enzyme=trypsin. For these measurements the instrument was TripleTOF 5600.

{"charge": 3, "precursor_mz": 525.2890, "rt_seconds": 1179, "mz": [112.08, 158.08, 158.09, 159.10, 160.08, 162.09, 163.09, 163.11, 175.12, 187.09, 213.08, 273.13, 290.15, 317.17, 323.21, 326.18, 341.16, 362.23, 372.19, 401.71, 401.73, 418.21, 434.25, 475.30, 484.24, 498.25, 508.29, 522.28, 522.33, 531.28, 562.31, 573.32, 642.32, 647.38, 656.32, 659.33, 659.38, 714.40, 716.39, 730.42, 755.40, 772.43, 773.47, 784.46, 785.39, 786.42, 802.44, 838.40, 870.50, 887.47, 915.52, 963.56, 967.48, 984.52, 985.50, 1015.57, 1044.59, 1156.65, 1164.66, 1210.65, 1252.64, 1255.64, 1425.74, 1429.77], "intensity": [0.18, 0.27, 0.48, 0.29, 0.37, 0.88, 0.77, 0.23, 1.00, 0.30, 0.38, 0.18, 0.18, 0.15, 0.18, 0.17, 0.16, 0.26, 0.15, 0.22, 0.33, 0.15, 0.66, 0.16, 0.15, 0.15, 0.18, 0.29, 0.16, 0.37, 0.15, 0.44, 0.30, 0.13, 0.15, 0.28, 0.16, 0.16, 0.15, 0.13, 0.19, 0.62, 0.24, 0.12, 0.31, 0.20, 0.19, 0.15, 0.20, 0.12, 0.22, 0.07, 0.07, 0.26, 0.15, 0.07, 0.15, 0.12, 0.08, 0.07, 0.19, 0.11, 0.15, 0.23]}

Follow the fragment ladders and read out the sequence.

The precursor is at m/z 525.2890, its charge is 3+, and its neutral mass is 1572.845 Da.

y series, reading in from the C-terminus, initial value water plus a proton (19.018):
y1 175.12: +156.10 = R
y2 290.15: +115.03 = D
y3 418.21: +128.06 = Q
y 772.43: +354.22 = an open gap
y 887.47: +115.04 = D
y 984.52: +97.05 = P
Going from the last y ion to the whole peptide (MH+): 589.33 = maybe E + R, after taking off the terminal +304.21; order not shown

Reading from the N-terminal end, the b series starts at a proton (1.007):
b1 434.25: +433.24 = E with the terminal +304.21
b 802.44: +368.19 = an open gap
b 915.52: +113.08 = L/I
b 1156.65: +241.13 = maybe L/I + Q; order not shown
Gap from the last b ion to MH+ - H2O: 399.19 = an open gap

Across the two ladders, b 434.25 to the complement of y 984.52: 156.09 = R

That gives [iTRAQ8plex]-ERPDL<gap 241.13>QDR; these steps do not settle the rest. Any L could be I.

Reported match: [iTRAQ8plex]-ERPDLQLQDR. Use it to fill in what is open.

QL accounts for the 241.13 gap (calc. 241.143).
The whole peptide comes to 1572.853 Da, against 1572.845 measured.

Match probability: 99%
Fragment ions: 175.12 is y1 | 290.15 is y2 | 418.21 is y3 | 434.25 is b1 | 484.24 is y8-NH3^2+ | 562.31 is y9-NH3^2+ | 573.32 is b2-NH3 | 642.32 is y5-NH3 | 755.40 is y6-NH3 | 772.43 is y6 | 802.44 is b4 | 887.47 is y7 | 915.52 is b5 | 967.48 is y8-NH3 | 984.52 is y8 | 1156.65 is b7